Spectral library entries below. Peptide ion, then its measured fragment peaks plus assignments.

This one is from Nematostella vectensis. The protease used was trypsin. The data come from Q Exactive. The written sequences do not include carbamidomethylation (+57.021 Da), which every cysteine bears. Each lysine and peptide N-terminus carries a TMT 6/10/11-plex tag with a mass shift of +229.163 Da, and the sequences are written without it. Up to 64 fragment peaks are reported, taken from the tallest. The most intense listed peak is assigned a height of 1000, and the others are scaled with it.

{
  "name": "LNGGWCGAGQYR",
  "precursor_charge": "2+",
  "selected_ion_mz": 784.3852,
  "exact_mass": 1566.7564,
  "peaks": [[101.071, 58, "Q immonium"], [112.087, 60, "R-NH3 immonium"], [115.086, 30], [116.070, 29], [133.043, 40, "C(cam) immonium"], [136.075, 116, "Y immonium"], [138.054, 40], [140.047, 142], [158.092, 113, "y1-NH3"], [158.136, 31], [168.065, 41], [175.118, 349, "y1"], [176.159, 133], [186.087, 64, "int. GQ"], [188.159, 99], [206.092, 58], [230.169, 826, "tag ion"], [289.095, 38, "int. CGA"], [307.104, 27], [315.258, 227, "a1"], [321.154, 136, "y2-NH3"], [338.181, 46, "y2"], [343.253, 258, "b1"], [355.193, 25], [369.209, 30], [376.274, 28], [379.212, 48], [429.301, 28, "a2"], [457.296, 146, "b2"], [489.207, 68], [506.233, 35, "y4-NH3"], [514.317, 65, "b3"], [523.260, 65, "y4"], [571.338, 136, "b4"], [594.297, 29, "y5"], [651.318, 99, "y6"], [697.381, 26], [729.422, 97, "a5"], [738.878, 39], [757.416, 132, "b5"], [775.372, 53, "precursor-H2O++"], [794.320, 31, "y7-NH3"], [811.348, 80, "y7"], [883.460, 98], [889.452, 54, "a6"], [917.447, 108, "b6"], [974.467, 151, "b7"], [997.427, 47, "y8"], [1017.510, 72, "a8"], [1045.505, 114, "b8"], [1054.448, 72, "y9"], [1102.526, 99, "b9"], [1111.469, 178, "y10"], [1119.554, 38], [1202.591, 43, "a10"], [1208.484, 75, "y11-NH3"], [1225.513, 385, "y11"], [1230.583, 109, "b10"], [1236.483, 35], [1338.595, 148], [1392.604, 127], [1409.633, 354], [1410.628, 1000], [1550.731, 192]]
}
Probability: 0.99

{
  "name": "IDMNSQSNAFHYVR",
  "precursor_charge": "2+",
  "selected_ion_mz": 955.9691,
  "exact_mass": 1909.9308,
  "peaks": [[110.071, 401, "H immonium"], [112.087, 48, "R-NH3 immonium"], [120.081, 54, "F immonium"], [138.054, 152], [140.047, 326], [158.136, 65], [164.047, 53], [168.065, 111], [175.118, 418, "y1"], [176.159, 176], [186.075, 74], [188.159, 122], [204.086, 115], [230.169, 1000, "tag ion"], [248.180, 64], [266.078, 55], [274.186, 56, "y2"], [301.127, 56], [307.104, 72], [315.258, 207, "a1"], [325.115, 73], [343.253, 175, "b1"], [351.198, 45], [355.193, 87], [369.209, 99], [376.274, 159], [400.229, 105], [433.296, 56], [437.249, 71, "y3"], [458.279, 462, "b2"], [557.281, 46, "y4-NH3"], [574.306, 62, "y4"], [589.320, 77, "b3"], [691.342, 166], [703.359, 73, "b4"], [724.349, 51], [737.849, 46, "b11++"], [738.349, 112], [747.352, 45], [805.880, 58], [869.416, 53], [892.424, 63], [918.450, 45, "b6"], [947.458, 110, "precursor-NH3++"], [993.482, 46, "y8"], [1119.525, 59, "b8"], [1190.562, 146, "b9"], [1208.581, 47, "y10"], [1220.725, 62], [1251.662, 125], [1322.611, 55, "y11"], [1337.635, 55, "b10"], [1338.635, 133], [1453.656, 73, "y12"], [1454.658, 244], [1569.687, 246], [1616.806, 91], [1638.757, 74], [1682.770, 53], [1736.785, 91], [1753.802, 220], [1754.803, 481], [1876.891, 47], [1894.905, 241]]
}
Probability: 0.99